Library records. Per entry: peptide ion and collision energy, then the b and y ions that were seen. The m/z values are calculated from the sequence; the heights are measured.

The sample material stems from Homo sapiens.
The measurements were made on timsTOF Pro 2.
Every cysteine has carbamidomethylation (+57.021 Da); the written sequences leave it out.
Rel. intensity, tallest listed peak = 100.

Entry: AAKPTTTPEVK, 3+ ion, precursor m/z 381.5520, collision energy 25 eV
236.6419 48 y4^2
375.2238 31 y3
436.7398 44 y8^2
469.2769 27 b5
472.2766 100 y4
500.7873 49 y9^2
570.3246 35 b6
573.3243 34 y5
671.3723 32 b7
674.3719 24 y6
775.4196 35 y7
872.4724 35 y8

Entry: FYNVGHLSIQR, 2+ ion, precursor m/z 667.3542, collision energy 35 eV
303.1775 10 y2
311.1390 5 b2
416.2616 5 y3
425.1819 70 b3
503.2936 21 y4
524.2504 21 b4
581.2719 23 b5
616.3777 38 y5
718.3307 37 b6
753.4366 71 y6
810.4581 100 y7
831.4148 30 b7
909.5265 27 y8
918.4468 9 b8
1023.5694 55 y9
1031.5309 25 b9
1159.5895 29 b10
1186.6327 10 y10

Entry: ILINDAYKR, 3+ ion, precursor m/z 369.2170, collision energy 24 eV
466.2660 38 b8^2
466.2773 30 y3
537.3143 35 y4
652.3413 57 y5
766.3842 100 y6
879.4683 72 y7

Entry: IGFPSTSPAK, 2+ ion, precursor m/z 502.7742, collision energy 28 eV
315.2027 10 y3
318.1812 11 b3
402.2347 4 y4
415.2340 11 b4
503.2824 10 y5
590.3144 16 y6
687.3672 100 y7
690.3457 11 b7
834.4356 10 y8
858.4356 3 b9
891.4570 43 y9

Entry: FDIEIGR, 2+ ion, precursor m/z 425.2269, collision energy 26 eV
232.1404 19 y2
263.1026 41 b2
345.2245 31 y3
376.1867 18 b3
474.2671 22 y4
587.3511 55 y5
702.3781 100 y6

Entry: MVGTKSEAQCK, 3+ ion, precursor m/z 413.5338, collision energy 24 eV
231.1162 39 b2
367.1811 37 b7^2
476.2318 16 y8^2
504.7426 100 y9^2
506.2391 15 y4
554.2768 60 y10^2
604.3123 77 b6
733.3549 70 b7
1008.4778 31 y9

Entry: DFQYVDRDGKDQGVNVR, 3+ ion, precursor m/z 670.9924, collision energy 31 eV
391.1612 9 b3
486.7647 41 y9^2
487.2987 19 y4
544.3202 31 y5
554.2245 57 b4
622.3287 43 y11^2
670.2993 93 b11^2
672.3787 47 y6
679.8422 47 y12^2
729.3764 50 y13^2
787.4057 27 y7
810.9081 100 y14^2
874.9374 34 y15^2
924.4210 6 b7
948.4716 75 y16^2
1039.4480 34 b8

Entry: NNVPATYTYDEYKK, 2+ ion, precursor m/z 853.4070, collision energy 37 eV
229.0931 58 b2
328.1615 100 b3
597.2991 71 b6
1109.5150 31 y8
1210.5626 35 y9
1281.5997 71 y10
1378.6525 67 y11